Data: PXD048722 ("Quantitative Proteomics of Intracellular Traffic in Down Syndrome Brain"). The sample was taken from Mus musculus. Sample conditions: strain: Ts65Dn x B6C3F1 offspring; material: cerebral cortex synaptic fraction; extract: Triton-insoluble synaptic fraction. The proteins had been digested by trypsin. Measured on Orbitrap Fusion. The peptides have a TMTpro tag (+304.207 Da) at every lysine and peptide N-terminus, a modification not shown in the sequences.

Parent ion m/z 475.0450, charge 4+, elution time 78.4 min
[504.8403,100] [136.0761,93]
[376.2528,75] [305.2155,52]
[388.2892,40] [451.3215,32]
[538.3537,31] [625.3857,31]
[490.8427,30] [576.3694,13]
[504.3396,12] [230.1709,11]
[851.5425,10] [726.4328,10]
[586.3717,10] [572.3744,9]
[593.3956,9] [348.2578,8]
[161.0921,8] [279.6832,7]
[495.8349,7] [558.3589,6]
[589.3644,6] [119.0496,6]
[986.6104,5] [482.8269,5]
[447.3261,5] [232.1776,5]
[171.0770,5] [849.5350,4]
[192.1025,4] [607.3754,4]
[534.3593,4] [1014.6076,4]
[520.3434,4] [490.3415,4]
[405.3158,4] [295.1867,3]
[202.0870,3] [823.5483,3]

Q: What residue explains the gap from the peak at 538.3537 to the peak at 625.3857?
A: Measured gap 87.0320 versus residue mass 87.0320: a match to serine (S).

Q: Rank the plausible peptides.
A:
1. AVTKYTSSK 99%

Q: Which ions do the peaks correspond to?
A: [(504.8403, "b4++"), (136.0761, "Y immonium"), (376.2528, "b1"), (305.2155, "cleaved tag"), (451.3215, "y1"), (538.3537, "y2"), (625.3857, "y3"), (576.3694, "b3"), (726.4328, "y4"), (586.3717, "b5++"), (348.2578, "a1"), (495.8349, "b4-H2O++"), (558.3589, "b3-H2O"), (447.3261, "a2"), (607.3754, "y3-H2O"), (534.3593, "int TK"), (520.3434, "y2-H2O")]

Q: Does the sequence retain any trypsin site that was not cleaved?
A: 1 missed: after K4.